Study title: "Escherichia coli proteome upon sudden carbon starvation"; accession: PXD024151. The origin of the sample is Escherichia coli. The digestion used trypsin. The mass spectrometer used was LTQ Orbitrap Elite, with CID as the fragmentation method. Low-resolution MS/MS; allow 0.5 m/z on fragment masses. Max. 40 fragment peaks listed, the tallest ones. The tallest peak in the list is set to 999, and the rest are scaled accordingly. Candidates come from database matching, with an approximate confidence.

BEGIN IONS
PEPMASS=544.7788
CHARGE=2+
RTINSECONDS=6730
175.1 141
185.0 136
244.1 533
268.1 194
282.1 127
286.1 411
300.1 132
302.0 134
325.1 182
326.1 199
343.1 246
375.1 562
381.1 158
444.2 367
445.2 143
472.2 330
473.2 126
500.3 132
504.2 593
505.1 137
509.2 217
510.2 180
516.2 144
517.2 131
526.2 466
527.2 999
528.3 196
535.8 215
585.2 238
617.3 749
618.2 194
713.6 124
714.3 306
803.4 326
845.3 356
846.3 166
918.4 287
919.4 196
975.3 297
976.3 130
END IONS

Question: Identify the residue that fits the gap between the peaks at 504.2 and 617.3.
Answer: A residue mass of 113.1, that of leucine or isoleucine (L/I), matches the observed gap of 113.1.

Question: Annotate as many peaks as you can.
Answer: 244.1 -> y2 +PK | 375.1 -> y3 +M | 504.2 -> y4 +E | 617.3 -> y5 +L | 803.4 -> y6 +W | 918.4 -> y7 +D | 975.3 -> y8 +G | 286.1 -> b3 +LGD | 472.2 -> b4 +W | 585.2 -> b5 +L | 714.3 -> b6 +E | 845.3 -> b7 +M | 268.1 -> b3-H2O | 535.8 -> p-H2O^2 | 473.2 -> b4 iso1 | 505.1 -> y4 iso1 | 618.2 -> y5 iso1 | 846.3 -> b7 iso1 | 919.4 -> y7 iso1 | 976.3 -> y8 iso1

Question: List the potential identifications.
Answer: LGDWLEMPK
Reliability: 99%

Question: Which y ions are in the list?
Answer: y2, y3, y4, y5, y6, y7 and y8.

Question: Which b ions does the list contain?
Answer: b3, b4, b5, b6 and b7.

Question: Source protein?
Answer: Mechanosensing system component YbdG (ybdG, P0AAT4), residues 204 to 212.